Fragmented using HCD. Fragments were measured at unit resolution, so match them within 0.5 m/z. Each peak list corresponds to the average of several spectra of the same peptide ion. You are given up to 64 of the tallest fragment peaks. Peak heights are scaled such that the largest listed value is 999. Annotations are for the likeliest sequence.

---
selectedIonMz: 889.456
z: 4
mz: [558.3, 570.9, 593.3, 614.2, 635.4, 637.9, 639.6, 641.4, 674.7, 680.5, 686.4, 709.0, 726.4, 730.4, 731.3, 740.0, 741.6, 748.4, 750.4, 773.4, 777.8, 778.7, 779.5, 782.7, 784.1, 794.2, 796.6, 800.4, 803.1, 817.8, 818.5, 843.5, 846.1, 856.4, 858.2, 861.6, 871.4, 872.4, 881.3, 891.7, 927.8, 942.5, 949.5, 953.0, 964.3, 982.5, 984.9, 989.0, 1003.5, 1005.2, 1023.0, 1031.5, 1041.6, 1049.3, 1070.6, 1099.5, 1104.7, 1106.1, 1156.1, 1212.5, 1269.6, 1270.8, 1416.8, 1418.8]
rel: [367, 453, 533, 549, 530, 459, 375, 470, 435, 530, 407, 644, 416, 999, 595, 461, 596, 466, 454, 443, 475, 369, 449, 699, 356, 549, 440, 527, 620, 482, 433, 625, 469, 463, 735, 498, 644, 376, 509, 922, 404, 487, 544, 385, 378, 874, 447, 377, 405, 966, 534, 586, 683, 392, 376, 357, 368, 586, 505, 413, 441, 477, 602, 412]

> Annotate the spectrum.
* 593.3 = y5+
* 730.4 = y6+
* 731.3 = y6+ M+1
* 843.5 = y7+
* 891.7 = y16++
* 942.5 = y8+
* 1003.5 = b8+
* 1041.6 = y9+
* 1269.6 = y12+
* 1416.8 = y13+

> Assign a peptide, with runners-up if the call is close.
TPFHFFLINNDEINAFAFFGGNVVLHSALFR, confident, 99%

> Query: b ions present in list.
b8.

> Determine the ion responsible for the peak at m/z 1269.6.
You are looking at y12+ at m/z 1269.6, which corresponds to the last 12 residues (GGNVVLHSALFR), charge 1+.